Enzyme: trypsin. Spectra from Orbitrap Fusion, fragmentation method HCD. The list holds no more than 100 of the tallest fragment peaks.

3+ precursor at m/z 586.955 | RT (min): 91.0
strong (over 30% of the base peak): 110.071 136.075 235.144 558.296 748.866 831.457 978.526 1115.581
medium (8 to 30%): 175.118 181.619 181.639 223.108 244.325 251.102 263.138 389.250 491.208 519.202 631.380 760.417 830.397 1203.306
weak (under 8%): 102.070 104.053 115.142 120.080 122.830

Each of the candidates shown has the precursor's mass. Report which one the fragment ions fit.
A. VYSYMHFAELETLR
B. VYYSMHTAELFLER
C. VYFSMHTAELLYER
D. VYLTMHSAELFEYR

Answer: A
How many b and y ions match? 11 for A, 7 for B, 4 for C and 4 for D.

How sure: high, 99%
Assignments:
  104.053 Imm-M
  110.071 Imm-H
  120.080 Imm-F
  136.075 Imm-Y
  175.118 y1
  223.108 internal-YS-CO
  235.144 a2
  251.102 internal-YS
  263.138 b2
  389.250 y3
  519.202 internal-SYMH
  558.296 y9^2
  631.380 y5
  748.866 y12^2
  760.417 y6
  830.397 y13^2
  831.457 y7
  978.526 y8
  1115.581 y9